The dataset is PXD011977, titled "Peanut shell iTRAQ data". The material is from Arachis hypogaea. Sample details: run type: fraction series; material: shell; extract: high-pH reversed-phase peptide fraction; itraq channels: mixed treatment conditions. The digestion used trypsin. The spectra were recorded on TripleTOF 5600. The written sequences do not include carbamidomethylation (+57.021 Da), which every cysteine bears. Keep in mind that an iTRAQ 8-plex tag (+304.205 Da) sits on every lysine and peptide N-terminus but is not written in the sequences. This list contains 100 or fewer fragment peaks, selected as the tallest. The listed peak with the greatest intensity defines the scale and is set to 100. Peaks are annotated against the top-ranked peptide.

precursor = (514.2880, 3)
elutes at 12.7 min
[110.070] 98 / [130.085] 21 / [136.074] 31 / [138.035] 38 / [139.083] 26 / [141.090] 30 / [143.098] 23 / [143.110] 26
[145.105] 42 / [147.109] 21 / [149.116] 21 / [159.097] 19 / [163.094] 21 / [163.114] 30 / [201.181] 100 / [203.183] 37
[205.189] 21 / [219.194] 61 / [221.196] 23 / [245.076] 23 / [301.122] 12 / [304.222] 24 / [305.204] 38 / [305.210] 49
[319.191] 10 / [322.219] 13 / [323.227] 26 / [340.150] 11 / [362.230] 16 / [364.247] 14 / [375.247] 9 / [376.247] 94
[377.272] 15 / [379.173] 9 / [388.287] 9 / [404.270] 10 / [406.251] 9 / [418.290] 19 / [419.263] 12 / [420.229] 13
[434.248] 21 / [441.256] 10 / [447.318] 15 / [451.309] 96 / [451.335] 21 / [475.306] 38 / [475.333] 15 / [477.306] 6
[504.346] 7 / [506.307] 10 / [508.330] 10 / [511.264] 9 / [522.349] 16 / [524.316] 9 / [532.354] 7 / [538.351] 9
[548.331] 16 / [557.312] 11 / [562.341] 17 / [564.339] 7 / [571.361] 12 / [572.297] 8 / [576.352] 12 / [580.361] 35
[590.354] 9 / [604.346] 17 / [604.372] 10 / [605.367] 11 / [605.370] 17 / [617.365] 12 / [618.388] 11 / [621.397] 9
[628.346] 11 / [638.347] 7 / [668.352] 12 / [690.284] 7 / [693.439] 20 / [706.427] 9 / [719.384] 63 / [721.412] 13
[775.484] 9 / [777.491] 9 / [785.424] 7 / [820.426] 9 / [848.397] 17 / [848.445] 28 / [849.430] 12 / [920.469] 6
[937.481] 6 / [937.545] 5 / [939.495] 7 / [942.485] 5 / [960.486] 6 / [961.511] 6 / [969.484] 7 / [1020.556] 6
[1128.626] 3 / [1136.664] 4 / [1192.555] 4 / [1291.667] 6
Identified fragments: 451.309: y1+ +K; 580.361: y2+ +E; 693.439: y3+ +L; 937.545: y5+ +DE; 376.247: b1+ +A; 475.306: b2+ +V; 604.372: b3+ +E; 719.384: b4+ +D; 848.445: b5+ +E; 961.511: b6+ +L; 562.341: y2-H2O+; 920.469: y5-NH3+; 447.318: a2+; 576.352: a3+; 820.426: a5+; 305.210: intact tag
Putative peptide: AVEDELEK
Probability: 99%
Chemical formula: C53[13C]14H113N15[15N]2O23
Mass error: -11.9 ppm
Bonds covered: 7 of 7
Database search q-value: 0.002
Measured neutral mass: 1539.842 Da
Stretches of unproven order: none